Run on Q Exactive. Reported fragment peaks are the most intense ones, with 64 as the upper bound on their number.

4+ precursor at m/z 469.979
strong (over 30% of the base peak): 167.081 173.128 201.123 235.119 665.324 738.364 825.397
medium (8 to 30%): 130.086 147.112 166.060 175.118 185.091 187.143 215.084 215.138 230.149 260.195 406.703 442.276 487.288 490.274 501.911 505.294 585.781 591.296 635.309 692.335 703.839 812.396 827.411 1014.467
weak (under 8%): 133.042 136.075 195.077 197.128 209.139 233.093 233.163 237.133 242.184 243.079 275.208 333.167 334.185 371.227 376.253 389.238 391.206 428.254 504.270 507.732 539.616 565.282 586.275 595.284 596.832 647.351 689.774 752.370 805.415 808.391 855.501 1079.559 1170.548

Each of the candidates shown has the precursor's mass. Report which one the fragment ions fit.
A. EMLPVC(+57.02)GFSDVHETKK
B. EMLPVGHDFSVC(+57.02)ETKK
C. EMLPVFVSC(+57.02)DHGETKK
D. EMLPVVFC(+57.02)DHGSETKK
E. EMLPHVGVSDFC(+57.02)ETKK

It's E: EMLPHVGVSDFC(+57.02)ETKK.

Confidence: very high, 99%
Matched peaks: y1 +K (147.11), y2 +K (275.21), y3 +T (376.25), y4 +E (505.29), y5 +C(+57.02) (665.32), y5++ (333.17), y6 +F (812.40), y6++ (406.70), y8 +SD (1014.47), y8++ (507.73), y10 +GV (1170.55), y10++ (585.78), y11++ +V (635.31), y12++ +H (703.84), y13++ +P (752.37), y13+++ (501.91), y14+++ +L (539.62), y1-NH3 (130.09), y4-H2O (487.29), b2-H2O (243.08), a2 (233.09), int PHV (334.19), int PHVG (391.21), int PHVGV (490.27), imm C(cam) (133.04), y10++ iso1 (586.28)